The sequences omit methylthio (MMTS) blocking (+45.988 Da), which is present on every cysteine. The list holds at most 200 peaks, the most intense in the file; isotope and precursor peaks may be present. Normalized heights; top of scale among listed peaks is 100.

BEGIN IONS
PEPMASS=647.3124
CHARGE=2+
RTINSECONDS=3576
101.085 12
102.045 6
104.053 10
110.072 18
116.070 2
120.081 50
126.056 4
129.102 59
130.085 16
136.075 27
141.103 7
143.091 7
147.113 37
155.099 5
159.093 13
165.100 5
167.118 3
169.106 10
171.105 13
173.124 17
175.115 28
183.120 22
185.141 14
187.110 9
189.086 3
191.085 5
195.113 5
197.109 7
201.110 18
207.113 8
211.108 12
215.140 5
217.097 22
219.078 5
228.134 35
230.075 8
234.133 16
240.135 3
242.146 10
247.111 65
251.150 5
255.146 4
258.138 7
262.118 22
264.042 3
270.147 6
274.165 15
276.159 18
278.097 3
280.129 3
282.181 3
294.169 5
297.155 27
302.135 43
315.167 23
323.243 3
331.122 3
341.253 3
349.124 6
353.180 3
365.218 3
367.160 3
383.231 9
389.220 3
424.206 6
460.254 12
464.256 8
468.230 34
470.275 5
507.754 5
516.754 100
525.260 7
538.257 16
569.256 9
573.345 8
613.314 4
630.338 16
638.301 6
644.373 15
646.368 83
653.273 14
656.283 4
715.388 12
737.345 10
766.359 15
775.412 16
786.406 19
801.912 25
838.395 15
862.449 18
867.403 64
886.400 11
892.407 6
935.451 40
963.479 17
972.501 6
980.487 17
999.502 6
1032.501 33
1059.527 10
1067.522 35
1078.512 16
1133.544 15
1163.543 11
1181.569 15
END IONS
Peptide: FNPPTGTDSMVK, 99%
Calculated monoisotopic mass: 1292.6071 Da; Share of listed intensity explained: 28%; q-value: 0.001; Protein match: Nuclear pore complex protein Nup98-Nup96 (NUP98, A0A8V0XI70); Residues: 164-175; Organism: Gallus gallus
Fragment assignments: 516.75 -> y10++, 129.10 -> y1-H2O, 120.08 -> imm F, 935.45 -> y9, 147.11 -> y1, 468.23 -> y9++, 1032.50 -> y10, 262.12 -> b2, 130.09 -> y1-NH3, 838.40 -> y8, 737.35 -> y7, 104.05 -> imm M, 569.26 -> internal PPTGTD, 464.26 -> y4, 638.30 -> prec-H2O++, 507.75 -> y10-H2O++, 353.18 -> internal PPTG

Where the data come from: The material is from Gallus gallus. The enzyme used for digestion was trypsin. Mass spectrometer used: Q Exactive.